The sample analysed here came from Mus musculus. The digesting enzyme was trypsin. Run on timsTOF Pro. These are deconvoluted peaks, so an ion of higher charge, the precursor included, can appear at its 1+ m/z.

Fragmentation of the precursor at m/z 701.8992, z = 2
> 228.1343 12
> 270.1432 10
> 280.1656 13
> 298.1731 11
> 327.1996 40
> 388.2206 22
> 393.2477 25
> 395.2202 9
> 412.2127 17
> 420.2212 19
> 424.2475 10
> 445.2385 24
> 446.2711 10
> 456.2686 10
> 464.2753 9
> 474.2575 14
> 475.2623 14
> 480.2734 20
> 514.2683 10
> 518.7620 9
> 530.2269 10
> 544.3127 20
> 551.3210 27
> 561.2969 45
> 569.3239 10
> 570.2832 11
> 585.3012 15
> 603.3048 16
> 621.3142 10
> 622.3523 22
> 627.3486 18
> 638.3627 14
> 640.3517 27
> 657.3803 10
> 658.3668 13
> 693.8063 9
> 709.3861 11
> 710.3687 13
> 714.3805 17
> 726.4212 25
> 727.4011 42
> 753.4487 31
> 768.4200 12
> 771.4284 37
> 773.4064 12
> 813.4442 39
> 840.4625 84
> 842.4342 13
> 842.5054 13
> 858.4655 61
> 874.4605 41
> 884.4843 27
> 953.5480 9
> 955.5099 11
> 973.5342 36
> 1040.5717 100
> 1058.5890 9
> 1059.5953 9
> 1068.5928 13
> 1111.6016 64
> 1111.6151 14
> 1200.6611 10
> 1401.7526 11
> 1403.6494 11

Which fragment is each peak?
b2	228.1343
int. SPL-H2O	280.1656
int. SPL	298.1731
b3	327.1996
b4-H2O	456.2686
b5	561.2969
b6-H2O	640.3517
b6	658.3668
b7	771.4284
b8-H2O	840.4625
y9	842.5054
b8	858.4655
b9-H2O	953.5480
b10-H2O	1040.5717
b10	1058.5890
b10 13C	1059.5953
b11-H2O	1111.6151
b12	1200.6611

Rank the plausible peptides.
NIVFSPLSISAALA (99%)

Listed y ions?
y9.

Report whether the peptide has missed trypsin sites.
No missed cleavages.

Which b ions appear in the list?
b2, b3, b5, b6, b7, b8, b10 and b12.